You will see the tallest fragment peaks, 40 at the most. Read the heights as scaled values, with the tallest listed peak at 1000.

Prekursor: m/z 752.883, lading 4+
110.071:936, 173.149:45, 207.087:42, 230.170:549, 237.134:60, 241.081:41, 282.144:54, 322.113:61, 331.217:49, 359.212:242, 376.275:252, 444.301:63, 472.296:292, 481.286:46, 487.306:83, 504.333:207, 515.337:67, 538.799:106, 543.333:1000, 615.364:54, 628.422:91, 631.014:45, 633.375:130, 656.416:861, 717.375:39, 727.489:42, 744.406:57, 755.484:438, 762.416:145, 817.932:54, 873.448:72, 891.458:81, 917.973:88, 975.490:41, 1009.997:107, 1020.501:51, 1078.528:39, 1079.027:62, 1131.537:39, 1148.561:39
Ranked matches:
1. (+229.16)-EIAIVHS(+79.97)DAEK(+229.16)EQEEEEQK(+229.16) (99%)
Modified residues: a TMT 6/10/11-plex tag on the N-terminus, phosphorylation on S7, a TMT 6/10/11-plex tag on K11 and a TMT 6/10/11-plex tag on K19 | Elemental formula: C117[13C]12H210N28[15N]3O48P | Calculated mass: 3007.4996 Da | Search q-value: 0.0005 | Taxon: Homo sapiens | Measured neutral mass: 3007.503 Da
Annotation:
immonium H	110.071
intact tag	230.170
VH internal	237.134
a(1)	331.217
b(1)	359.212
y(1)	376.275
a(2)	444.301
b(2)	472.296
b(7)-H3PO4++	481.286
y(2)-NH3	487.306
y(2)	504.333
a(3)	515.337
b(8)-H3PO4++	538.799
b(3)	543.333
y(3)-H2O	615.364
a(4)	628.422
y(3)	633.375
b(4)	656.416
a(5)	727.489
y(4)-H2O	744.406
b(5)	755.484
y(4)	762.416
y(9)++	817.932
y(5)-H2O	873.448
y(5)	891.458
y(11)++	917.973
y(12)++	975.490
y(13)-H3PO4++	1009.997
y(6)	1020.501
y(14)-H3PO4++	1078.528
y(14)-H3PO4++ isotope	1079.027
y(7)-NH3	1131.537
y(7)	1148.561

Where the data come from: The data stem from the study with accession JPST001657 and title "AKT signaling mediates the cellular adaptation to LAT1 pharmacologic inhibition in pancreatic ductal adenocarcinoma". Sample origin: Homo sapiens. Protease for the digest: trypsin. Spectra from Q Exactive.